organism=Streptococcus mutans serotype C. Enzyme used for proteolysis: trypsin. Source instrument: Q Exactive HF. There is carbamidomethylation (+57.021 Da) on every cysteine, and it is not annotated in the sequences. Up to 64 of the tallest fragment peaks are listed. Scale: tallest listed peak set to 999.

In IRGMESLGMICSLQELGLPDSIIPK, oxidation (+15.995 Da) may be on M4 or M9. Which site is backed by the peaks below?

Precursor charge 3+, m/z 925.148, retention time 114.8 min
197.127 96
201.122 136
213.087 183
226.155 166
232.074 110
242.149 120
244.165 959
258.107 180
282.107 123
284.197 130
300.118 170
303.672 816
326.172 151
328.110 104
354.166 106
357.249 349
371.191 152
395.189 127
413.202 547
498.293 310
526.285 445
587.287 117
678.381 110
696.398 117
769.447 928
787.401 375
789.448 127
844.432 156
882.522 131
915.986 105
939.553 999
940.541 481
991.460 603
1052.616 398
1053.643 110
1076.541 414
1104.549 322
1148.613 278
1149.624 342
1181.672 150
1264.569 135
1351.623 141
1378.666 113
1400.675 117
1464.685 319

Putting the modification on M9 matches b5 at 587.287, b7 at 787.401 and b8 at 844.432; putting it on M4 does not. Answer: M9 (IRGMESLGM(+15.99)ICSLQELGLPDSIIPK).

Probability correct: 99%
Ion assignments: y9 = 939.553; y2 = 244.165; y7 = 769.447; b9 = 991.460; internal LPDS = 413.202; internal PDSII = 526.285; y10 = 1052.616; b7 = 787.401; y3 = 357.249; b10 = 1104.549; b13 = 1464.685; internal PD = 213.087; internal QE = 258.107; internal PDS = 300.118; y2-H2O = 226.155; b8 = 844.432; internal LQE = 371.191; internal LPD = 326.172; y11 = 1181.672; b12 = 1351.623; internal SL = 201.122; b11 = 1264.569; y8 = 882.522; internal LGL = 284.197; internal PDS-H2O = 282.107; internal LQ = 242.149; b5 = 587.287